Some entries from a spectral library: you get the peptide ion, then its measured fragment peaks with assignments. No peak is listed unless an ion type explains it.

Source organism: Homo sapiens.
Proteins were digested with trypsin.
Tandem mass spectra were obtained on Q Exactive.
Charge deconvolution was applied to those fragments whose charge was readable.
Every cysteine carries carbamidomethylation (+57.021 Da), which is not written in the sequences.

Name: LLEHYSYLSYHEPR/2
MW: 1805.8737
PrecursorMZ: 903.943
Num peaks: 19
199.180 160 a(2)
227.176 85 b(2)
249.098 158 internal EH-H2O
267.108 407 internal EH
272.171 999 y(2)
273.134 114 internal HY-CO
301.129 145 internal HY
430.171 83 internal EHY
465.283 274 a(4)
493.276 327 b(4)
538.272 116 y(4)
628.341 136 a(5)
656.336 245 b(5)
701.336 78 y(5)
788.368 426 y(6)
901.450 130 y(7)
1151.552 987 y(9)
1314.611 673 y(10)
1806.882 984 precursor
Reliability: confident, 99%

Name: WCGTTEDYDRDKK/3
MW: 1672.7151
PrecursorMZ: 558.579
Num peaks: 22
129.102 533 y(1)-H2O
130.086 235 y(1)-NH3
133.043 123 immonium C(cam)
136.075 85 immonium Y
147.112 372 y(1)
159.091 999 immonium W
275.207 285 y(2)
319.121 112 a(2)
346.123 33 internal TED
347.118 79 b(2)
412.716 34 y(6)++
546.337 35 y(4)
552.900 32 precursor-NH3+++
585.281 133 y(9)++
635.796 118 y(10)++
661.359 45 y(5)
824.427 95 y(6)
922.418 29 y(7)-NH3
939.459 91 y(7)
1327.610 389 y(11)
1469.622 120 y(12)-H2O
1487.640 261 y(12)
Reliability: confident, 99%

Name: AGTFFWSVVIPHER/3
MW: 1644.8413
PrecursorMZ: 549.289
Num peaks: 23
120.081 822 immonium F
159.091 253 immonium W
175.119 165 y(1)
212.103 93 b(3)-H2O
221.129 115 internal TF-CO
230.113 132 b(3)
231.112 28 internal TF-H2O
235.118 34 internal PH
249.123 33 internal TF
269.640 147 y(4)++
286.177 28 internal SVV
306.160 47 internal FW-CO
326.181 30 y(5)++
334.155 40 internal FW
359.172 48 b(4)-H2O
441.219 51 y(3)
460.251 30 y(8)-NH3++
521.243 61 y(4)-NH3
538.273 999 y(4)
651.354 207 y(5)
750.428 367 y(6)
849.489 108 y(7)
936.524 271 y(8)
Reliability: confident, 99%